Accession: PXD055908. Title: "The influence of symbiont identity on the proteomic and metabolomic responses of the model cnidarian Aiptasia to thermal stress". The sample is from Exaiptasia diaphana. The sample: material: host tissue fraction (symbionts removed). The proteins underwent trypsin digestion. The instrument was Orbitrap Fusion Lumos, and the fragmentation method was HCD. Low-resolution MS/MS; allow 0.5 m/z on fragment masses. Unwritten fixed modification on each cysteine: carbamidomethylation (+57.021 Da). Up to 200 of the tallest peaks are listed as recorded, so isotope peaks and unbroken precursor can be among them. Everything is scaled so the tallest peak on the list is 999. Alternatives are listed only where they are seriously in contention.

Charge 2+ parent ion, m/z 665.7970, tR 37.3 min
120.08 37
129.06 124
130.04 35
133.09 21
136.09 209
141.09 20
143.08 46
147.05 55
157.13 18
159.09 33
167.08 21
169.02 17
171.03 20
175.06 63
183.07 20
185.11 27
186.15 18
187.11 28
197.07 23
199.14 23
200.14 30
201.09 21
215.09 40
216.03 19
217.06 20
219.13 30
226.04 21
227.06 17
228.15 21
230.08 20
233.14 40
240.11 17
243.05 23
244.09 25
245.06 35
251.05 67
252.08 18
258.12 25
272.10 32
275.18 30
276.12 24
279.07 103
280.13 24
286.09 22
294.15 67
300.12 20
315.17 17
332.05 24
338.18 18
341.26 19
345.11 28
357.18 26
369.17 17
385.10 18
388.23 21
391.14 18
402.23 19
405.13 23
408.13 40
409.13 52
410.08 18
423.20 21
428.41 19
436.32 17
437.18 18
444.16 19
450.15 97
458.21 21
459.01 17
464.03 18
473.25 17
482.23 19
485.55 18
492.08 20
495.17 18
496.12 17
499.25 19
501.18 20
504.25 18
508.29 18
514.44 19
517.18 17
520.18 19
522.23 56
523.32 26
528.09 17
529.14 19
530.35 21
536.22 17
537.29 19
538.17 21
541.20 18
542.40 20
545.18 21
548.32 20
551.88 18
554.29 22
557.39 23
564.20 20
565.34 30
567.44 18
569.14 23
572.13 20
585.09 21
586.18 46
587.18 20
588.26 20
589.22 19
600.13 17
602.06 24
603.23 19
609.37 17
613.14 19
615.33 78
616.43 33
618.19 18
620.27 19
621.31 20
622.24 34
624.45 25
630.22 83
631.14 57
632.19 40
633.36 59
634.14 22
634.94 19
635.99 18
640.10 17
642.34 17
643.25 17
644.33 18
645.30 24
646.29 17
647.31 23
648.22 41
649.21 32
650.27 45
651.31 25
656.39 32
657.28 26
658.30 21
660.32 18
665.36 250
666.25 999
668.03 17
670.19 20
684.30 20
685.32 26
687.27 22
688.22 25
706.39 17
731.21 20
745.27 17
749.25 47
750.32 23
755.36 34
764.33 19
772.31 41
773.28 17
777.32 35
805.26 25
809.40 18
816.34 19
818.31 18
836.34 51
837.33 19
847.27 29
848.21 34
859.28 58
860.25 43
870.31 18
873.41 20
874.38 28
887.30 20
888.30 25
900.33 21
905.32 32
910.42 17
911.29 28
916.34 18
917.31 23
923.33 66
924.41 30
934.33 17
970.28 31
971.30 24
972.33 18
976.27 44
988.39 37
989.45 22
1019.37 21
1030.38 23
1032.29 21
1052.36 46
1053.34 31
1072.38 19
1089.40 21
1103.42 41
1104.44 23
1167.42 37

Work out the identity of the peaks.
147.05 [y1], 294.15 [y2], 409.13 [y3], 522.23 [y4], 650.27 [y5], 749.25 [y6], 836.34 [y7], 923.33 [y8], 1052.36 [y9], 279.07 [b2], 408.13 [b3], 495.17 [b4], 129.06 [y1-H2O], 1019.37 [b9-H2O], 251.05 [a2], 410.08 [y3 isotope], 523.32 [y4 isotope], 651.31 [y5 isotope], 750.32 [y6 isotope], 837.33 [y7 isotope], 924.41 [y8 isotope], 1053.34 [y9 isotope]

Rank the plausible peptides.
{"YDESSVQLDM(+15.99)K": "high, 99%"}

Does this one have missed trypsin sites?
There are none.

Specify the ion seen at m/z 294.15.
m/z 294.15 is due to y2, that is, the last 2 residues (MK), charge 1+.

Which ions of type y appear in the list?
y1, y2, y3, y4, y5, y6, y7, y8 and y9.